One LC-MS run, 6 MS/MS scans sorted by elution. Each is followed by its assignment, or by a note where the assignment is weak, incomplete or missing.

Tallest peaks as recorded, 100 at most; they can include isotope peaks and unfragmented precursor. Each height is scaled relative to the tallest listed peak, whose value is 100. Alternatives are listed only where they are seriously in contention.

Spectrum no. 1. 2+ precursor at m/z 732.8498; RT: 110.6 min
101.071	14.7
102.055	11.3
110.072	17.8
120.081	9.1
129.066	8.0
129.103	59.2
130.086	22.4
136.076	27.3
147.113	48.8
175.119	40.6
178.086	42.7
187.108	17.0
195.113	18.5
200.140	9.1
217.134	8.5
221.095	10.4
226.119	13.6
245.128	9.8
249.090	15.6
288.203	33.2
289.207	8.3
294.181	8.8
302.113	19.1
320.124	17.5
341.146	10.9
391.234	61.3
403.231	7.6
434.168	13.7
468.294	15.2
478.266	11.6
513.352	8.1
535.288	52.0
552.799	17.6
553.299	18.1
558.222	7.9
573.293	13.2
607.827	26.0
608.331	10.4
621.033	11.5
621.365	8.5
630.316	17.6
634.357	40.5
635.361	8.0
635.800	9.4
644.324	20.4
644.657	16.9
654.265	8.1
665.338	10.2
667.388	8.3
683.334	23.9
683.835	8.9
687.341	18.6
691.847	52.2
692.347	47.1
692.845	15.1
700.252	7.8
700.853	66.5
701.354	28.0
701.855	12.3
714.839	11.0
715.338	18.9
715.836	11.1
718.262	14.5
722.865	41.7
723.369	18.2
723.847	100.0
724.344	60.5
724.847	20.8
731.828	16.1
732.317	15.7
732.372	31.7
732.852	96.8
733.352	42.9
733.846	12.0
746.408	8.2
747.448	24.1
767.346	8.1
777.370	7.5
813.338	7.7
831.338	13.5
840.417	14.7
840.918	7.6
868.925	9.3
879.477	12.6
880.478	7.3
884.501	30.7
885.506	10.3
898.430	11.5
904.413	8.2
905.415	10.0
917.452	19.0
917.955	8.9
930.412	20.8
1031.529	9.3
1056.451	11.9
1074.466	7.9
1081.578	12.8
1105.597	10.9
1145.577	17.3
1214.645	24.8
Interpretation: [Acetyl]-YNNM[Oxidation]HIVGSPFK
Assignment confidence: fairly confident
Alternatives: nothing close
PTMs: acetylation on the N-terminus and oxidation on M4; Chemical formula: C66H97N17O19S; Explained intensity: 55%; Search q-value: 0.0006; Measured neutral mass: 1463.685 Da
Peak annotations:
147.113: y1
294.181: y2
391.234: y3
478.266: y4
535.288: y5
634.357: y6
747.448: y7
884.501: y8
1031.529: y9
1145.577: y10
573.293: y10^2+
630.316: y11^2+
320.124: b2
434.168: b3
718.262: b5
930.412: b7
1074.466: b9
129.103: y1-H2O
130.086: y1-NH3
1081.578: y10-CH4SO
302.113: b2-H2O
654.265: b5-CH4SO
700.252: b5-H2O
767.346: b6-CH4SO
813.338: b6-H2O
1056.451: b9-H2O
178.086: a1
700.853: prec-CH4SO^2+
723.847: prec-H2O^2+
732.852: prec^2+
217.134: int PF-CO
245.128: int PF
110.072: immonium H
120.081: immonium F
136.076: immonium Y
635.361: y6 13C
701.354: prec-CH4SO^2+ 13C
701.855: prec-CH4SO^2+ 13C2
724.344: prec-H2O^2+ 13C
724.847: prec-H2O^2+ 13C2
733.352: prec^2+ 13C
885.506: y8 13C

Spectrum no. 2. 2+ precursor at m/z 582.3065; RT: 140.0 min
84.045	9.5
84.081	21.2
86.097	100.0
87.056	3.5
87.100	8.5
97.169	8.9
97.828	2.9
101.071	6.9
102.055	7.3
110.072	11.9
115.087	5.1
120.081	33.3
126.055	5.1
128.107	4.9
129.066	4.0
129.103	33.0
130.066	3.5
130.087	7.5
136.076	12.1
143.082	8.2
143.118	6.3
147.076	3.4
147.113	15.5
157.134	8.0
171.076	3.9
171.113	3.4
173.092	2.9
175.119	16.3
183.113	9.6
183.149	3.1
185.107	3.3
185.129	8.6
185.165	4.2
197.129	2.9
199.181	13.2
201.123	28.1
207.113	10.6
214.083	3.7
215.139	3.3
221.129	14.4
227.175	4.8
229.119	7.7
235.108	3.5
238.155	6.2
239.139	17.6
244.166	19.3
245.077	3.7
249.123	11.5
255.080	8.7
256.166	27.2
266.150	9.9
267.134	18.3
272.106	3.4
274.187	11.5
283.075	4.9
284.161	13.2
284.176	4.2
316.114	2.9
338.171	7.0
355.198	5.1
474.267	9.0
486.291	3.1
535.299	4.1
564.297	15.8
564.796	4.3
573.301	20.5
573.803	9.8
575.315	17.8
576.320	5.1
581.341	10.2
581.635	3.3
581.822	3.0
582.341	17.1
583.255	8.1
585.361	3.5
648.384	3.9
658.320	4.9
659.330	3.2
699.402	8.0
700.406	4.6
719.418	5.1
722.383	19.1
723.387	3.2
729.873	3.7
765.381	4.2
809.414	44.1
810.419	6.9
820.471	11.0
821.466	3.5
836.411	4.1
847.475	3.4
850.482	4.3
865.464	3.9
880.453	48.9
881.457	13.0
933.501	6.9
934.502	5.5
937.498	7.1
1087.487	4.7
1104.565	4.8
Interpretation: [Acetyl]-QLASFTAEVR
Assignment confidence: leaning
Alternatives: nothing close
Measured neutral mass: 1162.598 Da
Peak annotations:
175.119: y1
274.187: y2
474.267: y4
575.315: y5
722.383: y6
809.414: y7
880.453: y8
171.076: b1
284.161: b2
355.198: b3
266.150: b2-H2O
267.134: b2-NH3
338.171: b3-NH3
143.082: a1
256.166: a2
573.301: prec-H2O^2+
157.134: int LA-CO
173.092: int TA
185.129: int LA
201.123: int EV-CO
207.113: int SF-CO
221.129: int FT-CO
229.119: int EV
235.108: int SF
249.123: int FT
84.045: immonium E-H2O
86.097: immonium L/I
101.071: immonium Q
102.055: immonium E
120.081: immonium F
87.100: immonium L/I 13C
573.803: prec-H2O^2+ 13C
576.320: y5 13C
723.387: y6 13C
810.419: y7 13C
881.457: y8 13C

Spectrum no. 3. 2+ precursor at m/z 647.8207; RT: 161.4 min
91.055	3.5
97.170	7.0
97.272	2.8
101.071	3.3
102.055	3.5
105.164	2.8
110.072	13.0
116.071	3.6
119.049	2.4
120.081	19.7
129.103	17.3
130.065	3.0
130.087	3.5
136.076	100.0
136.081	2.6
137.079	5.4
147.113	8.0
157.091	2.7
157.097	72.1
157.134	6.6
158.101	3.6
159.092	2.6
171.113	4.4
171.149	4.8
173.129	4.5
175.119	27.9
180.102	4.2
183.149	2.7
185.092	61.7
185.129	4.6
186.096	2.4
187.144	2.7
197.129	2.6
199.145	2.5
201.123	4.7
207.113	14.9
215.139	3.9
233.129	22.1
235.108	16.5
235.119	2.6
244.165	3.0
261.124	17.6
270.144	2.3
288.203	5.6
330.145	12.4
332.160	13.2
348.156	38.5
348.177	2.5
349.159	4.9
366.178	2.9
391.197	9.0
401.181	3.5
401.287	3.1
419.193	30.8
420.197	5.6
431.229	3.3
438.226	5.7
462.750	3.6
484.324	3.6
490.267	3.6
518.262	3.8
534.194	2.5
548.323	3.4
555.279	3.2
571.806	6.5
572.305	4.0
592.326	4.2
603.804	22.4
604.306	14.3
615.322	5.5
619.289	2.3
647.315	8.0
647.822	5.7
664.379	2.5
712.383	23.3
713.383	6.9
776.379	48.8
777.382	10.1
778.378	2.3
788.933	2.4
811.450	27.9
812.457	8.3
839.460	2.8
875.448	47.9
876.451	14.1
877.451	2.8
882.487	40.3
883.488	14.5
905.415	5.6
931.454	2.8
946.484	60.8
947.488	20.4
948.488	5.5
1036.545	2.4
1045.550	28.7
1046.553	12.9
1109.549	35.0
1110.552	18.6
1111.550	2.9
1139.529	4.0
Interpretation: SPYAVC[Nethylmaleimide]M[Oxidation]LIR picked at isotope +1
Assignment confidence: confident
Alternatives: nothing close
PTMs: N-ethylmaleimide on C6 and oxidation on M7; Chemical formula: C57H92N14O16S2; Explained intensity: 82%; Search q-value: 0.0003; Measured neutral mass: 1293.627 Da (M+1 peak)
Peak annotations:
175.119: y1
288.203: y2
401.287: y3
548.323: y4
776.379: y5
875.448: y6
438.226: y6^2+
946.484: y7
1109.549: y8
555.279: y8^2+
603.804: y9^2+
185.092: b2
348.156: b3
419.193: b4
518.262: b5
484.324: y4-CH4SO
712.383: y5-CH4SO
811.450: y6-CH4SO
882.487: y7-CH4SO
1045.550: y8-CH4SO
571.806: y9-CH4SO^2+
330.145: b3-H2O
401.181: b4-H2O
157.097: a2
391.197: a4
490.267: a5
615.322: prec-CH4SO^2+
171.113: int AV
207.113: int YA-CO
233.129: int PY-CO
235.108: int YA
261.124: int PY
332.160: int PYA
431.229: int PYAV
136.076: immonium Y
137.079: immonium Y 13C
158.101: a2 13C
186.096: b2 13C
349.159: b3 13C
420.197: b4 13C
572.305: y9-CH4SO^2+ 13C
604.306: y9^2+ 13C
713.383: y5-CH4SO 13C
777.382: y5 13C
812.457: y6-CH4SO 13C
876.451: y6 13C
877.451: y6 13C2
883.488: y7-CH4SO 13C
947.488: y7 13C
948.488: y7 13C2
1046.553: y8-CH4SO 13C
1110.552: y8 13C
1111.550: y8 13C2

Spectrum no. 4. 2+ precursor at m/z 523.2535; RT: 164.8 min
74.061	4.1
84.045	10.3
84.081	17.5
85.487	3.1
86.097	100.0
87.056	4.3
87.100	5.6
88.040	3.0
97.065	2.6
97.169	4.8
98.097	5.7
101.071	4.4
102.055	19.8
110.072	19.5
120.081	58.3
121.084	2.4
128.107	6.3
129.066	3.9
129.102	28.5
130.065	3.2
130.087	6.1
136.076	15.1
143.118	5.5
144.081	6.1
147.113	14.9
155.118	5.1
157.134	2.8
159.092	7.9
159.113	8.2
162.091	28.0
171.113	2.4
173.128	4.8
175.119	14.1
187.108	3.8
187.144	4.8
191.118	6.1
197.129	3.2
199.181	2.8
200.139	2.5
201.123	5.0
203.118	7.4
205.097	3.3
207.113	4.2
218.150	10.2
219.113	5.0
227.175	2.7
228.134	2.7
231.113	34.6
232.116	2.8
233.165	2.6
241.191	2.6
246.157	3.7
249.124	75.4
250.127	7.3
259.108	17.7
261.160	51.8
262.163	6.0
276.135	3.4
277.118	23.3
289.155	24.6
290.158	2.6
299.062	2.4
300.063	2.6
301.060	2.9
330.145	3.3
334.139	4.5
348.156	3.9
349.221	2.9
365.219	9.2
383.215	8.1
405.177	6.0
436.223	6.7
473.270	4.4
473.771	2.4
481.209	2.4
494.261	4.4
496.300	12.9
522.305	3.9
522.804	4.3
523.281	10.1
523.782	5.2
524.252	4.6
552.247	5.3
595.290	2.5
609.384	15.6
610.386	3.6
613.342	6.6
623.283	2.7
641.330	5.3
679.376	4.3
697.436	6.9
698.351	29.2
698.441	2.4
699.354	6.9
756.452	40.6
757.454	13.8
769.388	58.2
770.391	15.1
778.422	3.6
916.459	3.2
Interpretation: [Acetyl]-SFAGFEFAK
Assignment confidence: fairly confident
Alternatives: nothing close
PTMs: acetylation on the N-terminus; Chemical formula: C51H68N10O14; Explained intensity: 43%; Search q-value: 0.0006; Source protein: Protein DEK (Dek, Q8T0D3); Measured neutral mass: 1044.492 Da
Peak annotations:
147.113: y1
218.150: y2
365.219: y3
494.261: y4
641.330: y5
698.351: y6
769.388: y7
916.459: y8
277.118: b2
348.156: b3
405.177: b4
552.247: b5
129.102: y1-H2O
130.087: y1-NH3
200.139: y2-H2O
201.123: y2-NH3
259.108: b2-H2O
330.145: b3-H2O
102.055: a1
249.124: a2
524.252: a5
276.135: int FAG
334.139: int GFE
481.209: int GFEF
84.045: immonium E-H2O
84.081: immonium K-NH3
120.081: immonium F
121.084: immonium F 13C
250.127: a2 13C
699.354: y6 13C
770.391: y7 13C

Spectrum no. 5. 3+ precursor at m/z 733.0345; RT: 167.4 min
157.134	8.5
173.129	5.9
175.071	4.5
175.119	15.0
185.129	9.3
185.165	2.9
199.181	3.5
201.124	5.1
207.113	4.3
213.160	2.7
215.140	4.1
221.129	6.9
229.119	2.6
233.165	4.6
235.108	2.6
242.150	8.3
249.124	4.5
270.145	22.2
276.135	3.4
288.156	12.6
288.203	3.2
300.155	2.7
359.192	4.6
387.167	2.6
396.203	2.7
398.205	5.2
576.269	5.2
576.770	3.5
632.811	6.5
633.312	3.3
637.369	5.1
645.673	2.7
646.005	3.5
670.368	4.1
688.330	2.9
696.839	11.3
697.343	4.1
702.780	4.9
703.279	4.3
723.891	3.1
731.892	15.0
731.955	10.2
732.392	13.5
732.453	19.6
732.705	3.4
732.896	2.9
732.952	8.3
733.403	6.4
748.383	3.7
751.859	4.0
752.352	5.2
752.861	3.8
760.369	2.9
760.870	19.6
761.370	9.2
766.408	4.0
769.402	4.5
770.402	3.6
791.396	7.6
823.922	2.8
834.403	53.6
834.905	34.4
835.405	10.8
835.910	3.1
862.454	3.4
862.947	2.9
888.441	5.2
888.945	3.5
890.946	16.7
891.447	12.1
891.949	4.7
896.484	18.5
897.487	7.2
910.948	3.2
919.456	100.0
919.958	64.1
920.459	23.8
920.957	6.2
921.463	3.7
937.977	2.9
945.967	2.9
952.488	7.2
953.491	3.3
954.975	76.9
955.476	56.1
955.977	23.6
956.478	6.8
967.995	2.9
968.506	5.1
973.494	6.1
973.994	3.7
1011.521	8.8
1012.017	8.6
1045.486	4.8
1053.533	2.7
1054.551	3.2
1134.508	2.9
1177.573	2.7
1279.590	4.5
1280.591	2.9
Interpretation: SSIAGLFQQISTGDETTRER picked at isotope +1
Assignment confidence: confident
Alternatives: nothing close
PTMs: none; Chemical formula: C91H150N28O35; Explained intensity: 73%; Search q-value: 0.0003; Source protein: Apoptosis inhibitor 5 homolog (cass, Q9V431); Measured neutral mass: 2196.082 Da (M+1 peak)
Peak annotations:
175.119: y1
791.396: y6
396.203: y6^2+
576.269: y10^2+
632.811: y11^2+
696.839: y12^2+
760.870: y13^2+
834.403: y14^2+
890.946: y15^2+
919.456: y16^2+
954.975: y17^2+
1011.521: y18^2+
175.071: b2
288.156: b3
359.192: b4
1134.508: y10-NH3
688.330: y12-NH3^2+
751.859: y13-H2O^2+
752.352: y13-NH3^2+
910.948: y16-NH3^2+
945.967: y17-H2O^2+
270.145: b3-H2O
398.205: b5-H2O
732.705: prec^3+
157.134: int IA-CO
173.129: int SI-CO
185.129: int IA
201.124: int SI
242.150: int QI
276.135: int FQ
576.770: y10^2+ 13C
633.312: y11^2+ 13C
697.343: y12^2+ 13C
752.861: y13-NH3^2+ 13C
761.370: y13^2+ 13C
834.905: y14^2+ 13C
835.405: y14^2+ 13C2
835.910: y14^2+ 13C3
891.447: y15^2+ 13C
891.949: y15^2+ 13C2
919.958: y16^2+ 13C
920.459: y16^2+ 13C2
920.957: y16^2+ 13C3
955.476: y17^2+ 13C
955.977: y17^2+ 13C2
956.478: y17^2+ 13C3
1012.017: y18^2+ 13C

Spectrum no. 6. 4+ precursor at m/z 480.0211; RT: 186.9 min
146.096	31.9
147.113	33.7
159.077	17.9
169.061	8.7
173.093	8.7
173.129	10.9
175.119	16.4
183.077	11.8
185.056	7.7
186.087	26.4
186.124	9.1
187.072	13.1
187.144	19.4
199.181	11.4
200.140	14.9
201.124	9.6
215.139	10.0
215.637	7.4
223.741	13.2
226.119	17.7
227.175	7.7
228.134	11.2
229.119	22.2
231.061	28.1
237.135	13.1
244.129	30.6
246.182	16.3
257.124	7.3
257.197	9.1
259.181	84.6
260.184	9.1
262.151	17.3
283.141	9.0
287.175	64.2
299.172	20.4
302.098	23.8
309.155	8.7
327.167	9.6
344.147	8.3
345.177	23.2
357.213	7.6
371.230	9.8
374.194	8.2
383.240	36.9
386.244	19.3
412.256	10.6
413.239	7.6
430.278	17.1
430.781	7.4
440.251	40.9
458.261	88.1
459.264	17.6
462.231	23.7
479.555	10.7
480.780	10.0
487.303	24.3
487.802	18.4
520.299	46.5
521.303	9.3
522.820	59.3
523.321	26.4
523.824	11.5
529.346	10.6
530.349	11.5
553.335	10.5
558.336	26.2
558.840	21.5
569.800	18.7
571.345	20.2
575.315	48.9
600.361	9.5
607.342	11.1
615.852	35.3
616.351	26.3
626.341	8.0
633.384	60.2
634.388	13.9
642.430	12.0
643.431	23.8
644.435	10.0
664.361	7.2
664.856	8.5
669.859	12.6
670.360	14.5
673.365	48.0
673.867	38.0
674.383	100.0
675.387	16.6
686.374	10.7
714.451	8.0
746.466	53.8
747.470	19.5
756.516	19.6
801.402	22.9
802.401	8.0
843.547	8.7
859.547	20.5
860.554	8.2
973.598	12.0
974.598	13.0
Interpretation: DKTILDDAANLLIHHVK picked at isotope +1
Assignment confidence: confident
Alternatives: nothing close
PTMs: none; Chemical formula: C85H142N24O26; Explained intensity: 64%; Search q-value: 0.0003; Measured neutral mass: 1916.055 Da (M+1 peak)
Peak annotations:
147.113: y1
246.182: y2
383.240: y3
520.299: y4
633.384: y5
746.466: y6
859.547: y7
430.278: y7^2+
973.598: y8
487.303: y8^2+
522.820: y9^2+
558.336: y10^2+
615.852: y11^2+
673.365: y12^2+
244.129: b2
345.177: b3
173.093: b3^2+
458.261: b4
571.345: b5
686.374: b6
801.402: b7
607.342: y11-NH3^2+
664.361: y12-H2O^2+
664.856: y12-NH3^2+
226.119: b2-H2O
327.167: b3-H2O
440.251: b4-H2O
553.335: b5-H2O
159.077: int DA-CO
186.087: int AN
187.072: int DA
187.144: int TI-CO
199.181: int IL-CO
200.140: int NL-CO
201.124: int LD-CO
215.139: int TI
227.175: int IL
228.134: int NL
229.119: int LD
231.061: int DD
237.135: int HV
257.124: int AAN
299.172: int ANL
302.098: int DDA
344.147: int LDD
374.194: int HHV
412.256: int ANLL
430.781: y7^2+ 13C
459.264: b4 13C
487.802: y8^2+ 13C
521.303: y4 13C
523.321: y9^2+ 13C
523.824: y9^2+ 13C2
558.840: y10^2+ 13C
616.351: y11^2+ 13C
634.388: y5 13C
673.867: y12^2+ 13C
747.470: y6 13C
802.401: b7 13C
860.554: y7 13C
974.598: y8 13C

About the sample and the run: The sample originates from Drosophila melanogaster. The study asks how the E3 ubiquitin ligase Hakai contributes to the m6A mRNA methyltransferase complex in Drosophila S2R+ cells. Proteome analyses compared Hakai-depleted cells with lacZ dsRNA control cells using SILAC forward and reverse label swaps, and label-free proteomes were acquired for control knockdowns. Recorded for this sample: strain: S2R+; material: cells; genotype: control knockdown (lacZ dsRNA). Enzyme used for proteolysis: trypsin. Fragmentation was carried out by HCD, with Q Exactive Plus as the instrument.